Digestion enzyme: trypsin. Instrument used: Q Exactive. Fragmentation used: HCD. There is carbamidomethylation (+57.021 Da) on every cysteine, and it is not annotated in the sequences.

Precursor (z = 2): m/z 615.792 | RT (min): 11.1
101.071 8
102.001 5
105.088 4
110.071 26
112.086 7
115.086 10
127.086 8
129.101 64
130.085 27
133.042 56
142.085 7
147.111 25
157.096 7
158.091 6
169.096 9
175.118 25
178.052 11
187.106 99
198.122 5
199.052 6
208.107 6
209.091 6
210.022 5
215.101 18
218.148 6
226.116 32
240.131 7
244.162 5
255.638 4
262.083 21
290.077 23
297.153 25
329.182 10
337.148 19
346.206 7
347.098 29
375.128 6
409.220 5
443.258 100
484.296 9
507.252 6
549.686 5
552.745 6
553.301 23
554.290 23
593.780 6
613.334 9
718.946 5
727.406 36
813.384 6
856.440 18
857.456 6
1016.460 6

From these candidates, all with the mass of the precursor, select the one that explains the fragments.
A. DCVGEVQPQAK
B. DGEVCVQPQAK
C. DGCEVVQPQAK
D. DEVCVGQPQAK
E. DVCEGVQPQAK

E. b and y ions matched: 6 for A, 4 for B, 4 for C, 5 for D and 8 for E.

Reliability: very strong
Fragment matches: 147.111: y1, 218.148: y2, 346.206: y3, 443.258: y4, 727.406: y7, 856.440: y8, 215.101: b2, 375.128: b3, 129.101: y1-H2O, 130.085: y1-NH3, 329.182: y3-NH3, 554.290: y5-NH3, 187.106: a2, 157.096: int. GV, 198.122: int. QP-CO, 226.116: int. QP, 262.083: int. CE-CO, 290.077: int. CE, 297.153: int. PQA, 347.098: int. CEG, 101.071: Q immonium, 133.042: C(cam) immonium